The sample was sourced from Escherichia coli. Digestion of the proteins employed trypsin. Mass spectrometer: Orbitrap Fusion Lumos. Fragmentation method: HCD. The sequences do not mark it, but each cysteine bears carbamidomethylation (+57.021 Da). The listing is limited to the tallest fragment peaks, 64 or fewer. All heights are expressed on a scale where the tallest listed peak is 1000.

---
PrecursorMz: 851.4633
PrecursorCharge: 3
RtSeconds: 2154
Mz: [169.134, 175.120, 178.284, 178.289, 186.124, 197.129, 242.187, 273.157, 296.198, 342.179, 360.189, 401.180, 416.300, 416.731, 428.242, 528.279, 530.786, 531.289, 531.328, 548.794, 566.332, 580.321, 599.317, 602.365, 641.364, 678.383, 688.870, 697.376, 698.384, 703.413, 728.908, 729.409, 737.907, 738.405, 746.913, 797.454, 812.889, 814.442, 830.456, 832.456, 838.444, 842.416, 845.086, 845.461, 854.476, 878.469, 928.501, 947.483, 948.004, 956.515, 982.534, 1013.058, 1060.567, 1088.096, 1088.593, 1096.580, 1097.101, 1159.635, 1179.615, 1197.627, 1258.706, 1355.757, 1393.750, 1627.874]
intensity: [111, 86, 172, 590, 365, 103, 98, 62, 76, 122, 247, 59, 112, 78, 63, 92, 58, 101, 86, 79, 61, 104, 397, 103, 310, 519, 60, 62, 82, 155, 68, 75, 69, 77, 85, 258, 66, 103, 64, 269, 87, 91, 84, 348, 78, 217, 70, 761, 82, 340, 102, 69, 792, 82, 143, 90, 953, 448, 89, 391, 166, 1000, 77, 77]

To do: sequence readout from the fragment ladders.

A neutral mass of 2551.368 Da follows from the precursor at m/z 851.4633 with charge 3+.

y ladder, read from the C-terminal end, beginning with water plus a proton (19.018):
y1 175.120: +156.102 = R
y3 416.300: +241.180 = a gap that could be K + L/I
y4 531.328: +115.028 = D
y5 602.365: +71.037 = A
y6 703.413: +101.048 = T
y7 832.456: +129.043 = E
y8 947.483: +115.027 = D
y9 1060.567: +113.084 = L/I
y10 1159.635: +99.068 = V
y11 1258.706: +99.071 = V
y12 1355.757: +97.051 = P
y? 1627.874: +272.117 = an unread stretch
Taking the last y ion from MH+ leaves 924.50 = an unread stretch

The b series goes from the N-terminus, and its starting value is a proton (1.007):
b? 360.189: +359.182 = an unread stretch
b? 528.279: +168.090 = a gap that could be A + P
b? 641.364: +113.085 = L/I
b? 698.384: +57.020 = G
b? 797.454: +99.070 = V
b? 854.476: +57.022 = G
b? 982.534: +128.058 = a gap that could be Q, or A + G
b? 1096.580: +114.046 = N
b? 1197.627: +101.047 = T
b? 1393.750: +196.123 = a gap that could be P + V

Given the precursor mass, the b ion at 854.476 and the y ion at 1627.874 break bonds that are 71.03 apart: A
Given the precursor mass, the b ion at 982.534 and the y ion at 1627.874 break bonds that are 57.03 apart: G

The steps fix <359.182><168.090>LGVGAGNTPVVLDETAD<241.180>R, where a mass stands for residues that they leave open. L stands for leucine or isoleucine, which have the same mass.

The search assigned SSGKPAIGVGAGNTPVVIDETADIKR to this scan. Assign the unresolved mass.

Gap 359.182 -> SSGK (359.180)
Gap 168.090 -> PA (168.090)
Gap 241.180 -> IK (241.179)
Its calculated mass is 2551.361 Da, and the precursor gives 2551.368.

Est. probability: 0.99
Assignments:
1355.757,y12
1097.101,y22++
1060.567,y9
947.483,y8
678.383,y12++
1159.635,y10
599.317,b14++
1197.627,b14
186.124,internal-GK
845.461,p-H2O+++
956.515,y19++
641.364,b7
832.456,y7
797.454,b9
360.189,b4
878.469,y17++
1258.706,y11
703.413,y6
1088.593,y22-NH3++
342.179,b4-H2O
416.300,y3
169.134,internal-PV-CO
580.321,y10++
197.129,internal-PV
602.365,y5
814.442,y15++
982.534,b12
242.187,internal-IK
528.279,b6
1096.580,b13
1179.615,b14-H2O
175.120,y1
531.328,y4
746.913,b17++
698.384,b8
1088.096,y22-H2O++
948.004,y19-NH3++
548.794,b13++
416.731,y7++
854.476,b10
738.405,b17-NH3++
1627.874,y15
1393.750,b16
296.198,internal-PVV
729.409,y13++ 13C
737.907,b17-H2O++
1013.058,y20++
728.908,y13++
273.157,internal-SGK
697.376,b16++
688.870,b16-NH3++
530.786,y9++